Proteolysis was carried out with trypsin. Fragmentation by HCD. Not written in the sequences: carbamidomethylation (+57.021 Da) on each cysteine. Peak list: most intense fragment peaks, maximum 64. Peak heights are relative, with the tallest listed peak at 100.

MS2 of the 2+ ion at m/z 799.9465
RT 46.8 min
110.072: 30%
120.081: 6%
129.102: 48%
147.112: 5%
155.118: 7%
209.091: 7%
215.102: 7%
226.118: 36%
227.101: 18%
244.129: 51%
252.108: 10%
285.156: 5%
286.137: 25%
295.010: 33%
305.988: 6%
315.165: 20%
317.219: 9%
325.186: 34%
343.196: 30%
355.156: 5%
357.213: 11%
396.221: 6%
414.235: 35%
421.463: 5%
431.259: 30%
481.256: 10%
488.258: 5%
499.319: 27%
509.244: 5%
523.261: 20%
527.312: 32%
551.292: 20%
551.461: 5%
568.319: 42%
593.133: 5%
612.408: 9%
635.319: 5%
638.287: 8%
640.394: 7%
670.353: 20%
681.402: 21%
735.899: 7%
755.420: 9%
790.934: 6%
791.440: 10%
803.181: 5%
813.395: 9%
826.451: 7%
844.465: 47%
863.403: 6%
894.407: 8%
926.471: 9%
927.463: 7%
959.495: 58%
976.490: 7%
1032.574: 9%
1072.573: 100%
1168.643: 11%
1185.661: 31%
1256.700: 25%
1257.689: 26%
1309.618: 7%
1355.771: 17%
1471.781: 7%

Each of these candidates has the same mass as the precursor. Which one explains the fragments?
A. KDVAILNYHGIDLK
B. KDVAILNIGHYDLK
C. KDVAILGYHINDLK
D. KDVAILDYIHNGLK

The answer is D. Matched ions (b and y): 13 for A, 13 for B, 13 for C and 20 for D.

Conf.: high, 99%
Interpreted peaks: Imm-H = 110.07 | y_1-H2O = 129.10 | y_1 = 147.11 | DV internal = 215.10 | b_2-H2O = 226.12 | b_2-NH3 = 227.10 | b_2 = 244.13 | HN internal = 252.11 | NGL internal = 285.16 | DVA internal = 286.14 | y_3 = 317.22 | b_3-H2O = 325.19 | b_3 = 343.20 | b_4-H2O = 396.22 | b_4 = 414.24 | y_4 = 431.26 | a_5 = 499.32 | b_5 = 527.31 | y_5-NH3 = 551.29 | y_5 = 568.32 | a_6 = 612.41 | b_6 = 640.39 | b_12++ = 670.35 | y_6 = 681.40 | y_13++ = 735.90 | b_7 = 755.42 | parent-H2O++ = 790.93 | parent-NH3++ = 791.44 | y_7 = 844.47 | y_8 = 959.50 | y_9 = 1072.57 | b_10 = 1168.64 | y_10 = 1185.66 | y_11 = 1256.70 | y_12 = 1355.77